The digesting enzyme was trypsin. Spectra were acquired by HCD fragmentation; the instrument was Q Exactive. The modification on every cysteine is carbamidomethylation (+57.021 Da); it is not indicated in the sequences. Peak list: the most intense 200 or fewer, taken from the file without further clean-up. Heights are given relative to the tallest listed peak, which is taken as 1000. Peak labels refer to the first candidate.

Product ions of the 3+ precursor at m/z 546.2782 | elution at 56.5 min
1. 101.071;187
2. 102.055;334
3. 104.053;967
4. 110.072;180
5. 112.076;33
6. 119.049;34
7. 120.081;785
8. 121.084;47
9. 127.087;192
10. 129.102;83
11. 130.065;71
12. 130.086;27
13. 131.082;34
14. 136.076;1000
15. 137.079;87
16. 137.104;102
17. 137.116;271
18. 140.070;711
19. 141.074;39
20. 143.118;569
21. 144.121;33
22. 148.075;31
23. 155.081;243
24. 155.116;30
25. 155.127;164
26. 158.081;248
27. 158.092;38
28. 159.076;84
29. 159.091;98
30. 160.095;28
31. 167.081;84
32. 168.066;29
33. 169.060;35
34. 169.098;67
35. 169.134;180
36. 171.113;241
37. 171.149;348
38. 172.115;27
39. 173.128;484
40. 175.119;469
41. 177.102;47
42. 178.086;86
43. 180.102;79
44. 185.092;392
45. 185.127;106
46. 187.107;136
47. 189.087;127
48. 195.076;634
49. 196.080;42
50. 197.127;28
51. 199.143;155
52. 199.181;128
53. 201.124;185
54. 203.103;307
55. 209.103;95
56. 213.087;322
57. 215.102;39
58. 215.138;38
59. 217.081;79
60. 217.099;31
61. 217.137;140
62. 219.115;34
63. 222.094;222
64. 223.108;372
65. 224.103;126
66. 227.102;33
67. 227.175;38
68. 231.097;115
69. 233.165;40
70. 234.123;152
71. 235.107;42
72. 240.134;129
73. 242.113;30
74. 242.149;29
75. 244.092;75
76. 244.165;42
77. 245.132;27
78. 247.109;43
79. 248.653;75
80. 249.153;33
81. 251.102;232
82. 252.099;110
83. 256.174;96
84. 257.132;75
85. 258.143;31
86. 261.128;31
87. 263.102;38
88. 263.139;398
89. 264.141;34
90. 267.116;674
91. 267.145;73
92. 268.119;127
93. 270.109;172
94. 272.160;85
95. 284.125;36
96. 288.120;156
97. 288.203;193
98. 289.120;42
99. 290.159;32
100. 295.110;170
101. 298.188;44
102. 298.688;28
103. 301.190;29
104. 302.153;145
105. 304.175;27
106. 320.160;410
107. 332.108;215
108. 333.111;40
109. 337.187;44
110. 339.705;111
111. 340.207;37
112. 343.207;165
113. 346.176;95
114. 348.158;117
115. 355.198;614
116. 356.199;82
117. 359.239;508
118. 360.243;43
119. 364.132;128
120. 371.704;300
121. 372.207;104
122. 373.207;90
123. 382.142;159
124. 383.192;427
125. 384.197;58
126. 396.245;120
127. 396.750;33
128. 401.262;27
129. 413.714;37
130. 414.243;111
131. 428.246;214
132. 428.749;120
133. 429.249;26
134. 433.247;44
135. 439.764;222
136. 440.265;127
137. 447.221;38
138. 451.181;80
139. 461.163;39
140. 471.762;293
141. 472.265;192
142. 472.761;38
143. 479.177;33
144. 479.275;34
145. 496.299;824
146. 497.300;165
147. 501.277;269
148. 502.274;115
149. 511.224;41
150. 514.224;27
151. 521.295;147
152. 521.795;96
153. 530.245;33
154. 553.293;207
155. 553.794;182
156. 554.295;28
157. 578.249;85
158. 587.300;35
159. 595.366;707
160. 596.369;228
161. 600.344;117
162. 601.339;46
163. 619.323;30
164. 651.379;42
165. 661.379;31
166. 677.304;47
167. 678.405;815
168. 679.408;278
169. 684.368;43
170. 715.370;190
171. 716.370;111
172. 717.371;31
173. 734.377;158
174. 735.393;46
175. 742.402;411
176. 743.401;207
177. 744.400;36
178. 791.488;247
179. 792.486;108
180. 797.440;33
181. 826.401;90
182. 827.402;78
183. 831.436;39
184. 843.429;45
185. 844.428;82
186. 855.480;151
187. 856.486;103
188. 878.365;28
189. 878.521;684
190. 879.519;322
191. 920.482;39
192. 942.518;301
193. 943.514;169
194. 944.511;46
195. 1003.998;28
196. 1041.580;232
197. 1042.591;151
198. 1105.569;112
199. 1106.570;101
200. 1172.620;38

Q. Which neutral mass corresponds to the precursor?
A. It is 1635.813 Da, since (m/z − 1.00728) × 3 gives that value.

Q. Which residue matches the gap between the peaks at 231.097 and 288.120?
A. Taking the difference yields 57.023, in agreement with glycine (G), residue mass 57.021.

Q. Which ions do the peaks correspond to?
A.
136.076  Imm-Y
104.053  Imm-M
496.299  y4
678.405  y6-CH4SO
595.366  y5
878.521  y8-CH4SO
359.239  y3
175.119  y1
383.192  b4-H2O
742.402  y6
102.055  a1
213.087  b2-H2O
879.519  y8-CH4SO 13C
203.103  a2
942.518  y8
371.704  y6++
471.762  y8++
679.408  y6-CH4SO 13C
791.488  y7-CH4SO
1041.580  y9-CH4SO
596.369  y5 13C
439.764  y8-CH4SO++
428.246  y7++
743.401  y6 13C
553.293  y9++
288.203  y2
472.265  y8++ 13C
553.794  y9++ 13C
110.072  Imm-H
270.109  b3-H2O
943.514  y8 13C
497.300  y4 13C
382.142  internal-MYS
288.120  b3
855.480  y7
1042.591  y9-CH4SO 13C
521.295  y9-CH4SO++
302.153  internal-GLM
364.132  internal-MYS-H2O
440.265  y8-CH4SO++ 13C
428.749  y7++ 13C
396.245  y7-CH4SO++
348.158  internal-SIM[+15.9949]
231.097  b2
339.705  y6-CH4SO++
792.486  y7-CH4SO 13C
372.207  y6++ 13C
856.486  y7 13C
521.795  y9-CH4SO++ 13C
137.079  Imm-Y 13C
272.160  internal-TGL
248.653  y4++
384.197  b4-H2O 13C
944.511  y8 13C2
298.188  y5++
360.243  y3 13C
289.120  b3 13C
511.224  internal-YSIM[+15.9949]
1172.620  y10-CH4SO
158.092  y1-NH3
340.207  y6-CH4SO++ 13C
744.400  y6 13C2
479.275  y4-NH3
396.750  y7-CH4SO++ 13C
249.153  y4++ 13C
298.688  y5++ 13C
554.295  y9++ 13C2
429.249  y7++ 13C2

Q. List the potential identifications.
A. ETGLMYSIM[+15.9949]VHALR
Probability correct: 0.99

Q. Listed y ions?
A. y1, y2, y3, y4, y5, y6, y7, y8 and y9.

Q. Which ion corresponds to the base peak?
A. The peak at m/z 136.076 is the ion Imm-Y, which here means the immonium ion of tyrosine.

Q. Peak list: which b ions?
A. b2 and b3.

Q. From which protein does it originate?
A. DNA-dependent protein kinase catalytic subunit (PRKDC, P78527), residues 3976 to 3989.